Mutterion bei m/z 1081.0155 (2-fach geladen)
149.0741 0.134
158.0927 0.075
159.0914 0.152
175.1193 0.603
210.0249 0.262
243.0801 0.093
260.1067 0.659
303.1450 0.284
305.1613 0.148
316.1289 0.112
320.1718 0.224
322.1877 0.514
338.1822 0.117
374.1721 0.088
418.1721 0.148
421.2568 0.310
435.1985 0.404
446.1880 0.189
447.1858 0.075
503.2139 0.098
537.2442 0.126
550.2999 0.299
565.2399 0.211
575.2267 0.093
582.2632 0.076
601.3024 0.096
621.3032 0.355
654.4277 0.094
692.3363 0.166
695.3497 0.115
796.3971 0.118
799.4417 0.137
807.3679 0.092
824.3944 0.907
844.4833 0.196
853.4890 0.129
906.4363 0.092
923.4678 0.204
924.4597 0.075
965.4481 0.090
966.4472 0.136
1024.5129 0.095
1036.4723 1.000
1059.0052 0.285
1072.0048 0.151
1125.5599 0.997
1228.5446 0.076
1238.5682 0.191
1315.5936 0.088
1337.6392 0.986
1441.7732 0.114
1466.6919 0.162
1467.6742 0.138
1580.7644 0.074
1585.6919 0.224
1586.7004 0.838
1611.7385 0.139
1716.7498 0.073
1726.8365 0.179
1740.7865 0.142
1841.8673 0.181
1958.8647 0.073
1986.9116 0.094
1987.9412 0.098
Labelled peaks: 175.1193 y1; 322.1877 y2; 421.2568 y3; 550.2999 y4; 923.4678 y7; 1024.5129 y8; 1125.5599 y9; 1337.6392 y11; 1466.6919 y12; 1726.8365 y14; 1841.8673 y15; 320.1718 b2; 435.1985 b3; 582.2632 b4; 695.3497 b5; 824.3944 b6; 1036.4723 b8; 1238.5682 b10; 1611.7385 b13; 1740.7865 b14; 1986.9116 b16; 158.0927 y1-NH3; 305.1613 y2-NH3; 906.4363 y7-NH3; 303.1450 b2-NH3; 418.1721 b3-NH3; 565.2399 b4-NH3; 807.3679 b6-NH3; 796.3971 a6; 1072.0048 precursor-H2O++; 374.1721 int. PFE; 503.2139 int. PFEE
Best match: YRDFIEPDTTPFEEVFR, 99%
Modified residues: none; Molecular formula: C100H141N23O31; Precursor error: +0.0 ppm; Matched intensity: 63%; Cleavages seen: 12 of 16; Residues whose order the peaks leave open: Y1-R2, P7-D8, P11-E13
Apparently also in the isolation window: MQWEPSSSFDC(cam)LAPSDFR, charge 2, m/z 1080.46; its peaks: 260.1067 b2; 446.1880 b3; 575.2267 b4; 621.3032 y5; 692.3363 y6; 965.4481 y8; 1585.6919 y14

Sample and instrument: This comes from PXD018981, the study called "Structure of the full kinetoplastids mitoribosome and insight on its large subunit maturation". Species listed for the study: Leishmania tarentolae and Trypanosoma cruzi cruzi. The proteins were cleaved with trypsin. Instrument used: Q Exactive. Fragmentation used: HCD.